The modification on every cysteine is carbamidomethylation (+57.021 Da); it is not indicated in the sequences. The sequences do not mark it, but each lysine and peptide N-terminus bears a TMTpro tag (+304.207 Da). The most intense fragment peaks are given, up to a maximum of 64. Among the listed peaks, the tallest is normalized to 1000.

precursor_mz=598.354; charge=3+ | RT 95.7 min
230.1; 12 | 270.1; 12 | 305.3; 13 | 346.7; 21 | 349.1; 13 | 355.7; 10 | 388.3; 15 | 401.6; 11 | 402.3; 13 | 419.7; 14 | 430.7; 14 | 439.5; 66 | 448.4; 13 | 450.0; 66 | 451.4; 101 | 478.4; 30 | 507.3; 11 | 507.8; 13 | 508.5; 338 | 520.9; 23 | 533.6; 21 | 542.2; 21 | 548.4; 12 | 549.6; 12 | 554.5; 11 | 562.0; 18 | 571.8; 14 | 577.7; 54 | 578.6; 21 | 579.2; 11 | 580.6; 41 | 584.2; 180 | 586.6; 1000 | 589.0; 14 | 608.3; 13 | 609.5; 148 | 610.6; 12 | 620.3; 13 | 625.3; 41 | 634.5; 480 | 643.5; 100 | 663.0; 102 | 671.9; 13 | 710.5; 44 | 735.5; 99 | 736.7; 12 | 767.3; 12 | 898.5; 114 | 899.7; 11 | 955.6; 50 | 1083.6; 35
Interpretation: IFGLYGQTTGK (prob. 0.99)
Molecular formula: C71[13C]14H135N15[15N]4O22 | Share of listed intensity explained: 86% | Backbone bonds with an ion: 8 of 10 | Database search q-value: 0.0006 | Protein match: small monomeric GTPase (Sar1a, Q99JZ4) | Observed mass: 1792.040 Da | Stretches of unproven order: I1-G3
Annotation: 451.4 [y1], 508.5 [y2], 609.5 [y3], 710.5 [y4], 586.6 [y8^2], 735.5 [b4], 898.5 [b5], 450.0 [b5^2], 955.6 [b6], 478.4 [b6^2], 1083.6 [b7], 542.2 [b7^2], 643.5 [b9^2], 439.5 [y6-18^2], 520.9 [y7-18^2], 533.6 [b7-18^2], 584.2 [b8-18^2], 634.5 [b9-18^2], 663.0 [b10-18^2], 610.6 [y3 M+1], 736.7 [b4 M+1]

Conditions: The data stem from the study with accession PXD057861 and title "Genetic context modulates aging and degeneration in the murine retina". The specimen is from Mus musculus. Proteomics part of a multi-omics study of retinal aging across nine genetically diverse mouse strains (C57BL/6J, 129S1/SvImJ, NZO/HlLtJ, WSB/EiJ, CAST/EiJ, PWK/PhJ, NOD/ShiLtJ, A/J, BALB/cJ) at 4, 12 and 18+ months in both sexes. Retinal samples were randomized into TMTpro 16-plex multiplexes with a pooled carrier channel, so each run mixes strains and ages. Conditions of this sample: material: retina; mixed conditions: nine mouse strains at 4, 12 and 18 months, both sexes, plus pooled carrier channel. enzyme=trypsin. Mass spectrometer: Orbitrap Eclipse. Fragmentation method: CID. Fragment masses are of low resolution, good to about 0.5 m/z.